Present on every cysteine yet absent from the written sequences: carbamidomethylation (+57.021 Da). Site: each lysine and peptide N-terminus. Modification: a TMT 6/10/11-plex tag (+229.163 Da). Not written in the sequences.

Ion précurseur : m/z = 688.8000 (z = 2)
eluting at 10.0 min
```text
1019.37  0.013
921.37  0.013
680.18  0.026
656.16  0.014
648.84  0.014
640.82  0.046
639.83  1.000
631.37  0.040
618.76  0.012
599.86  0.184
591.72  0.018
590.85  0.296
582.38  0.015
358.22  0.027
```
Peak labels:
m/z 358.22: b1 +Q
m/z 921.37: y7-98
m/z 639.83: parent-98^2
Best match: QPS[Phospho]RQS[Phospho]ER, probability 60%
Neutral mass: 1375.585 Da

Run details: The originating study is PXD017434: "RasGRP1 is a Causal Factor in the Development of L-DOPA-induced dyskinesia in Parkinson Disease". Sample: Mus musculus. Sample conditions: material: striatum; treatment: L-DOPA; extract: phosphopeptide enrichment (Fe-NTA). The digesting enzyme was trypsin. Run on Orbitrap Fusion, fragmented with CID. Expect fragment mass errors of up to 0.5 m/z.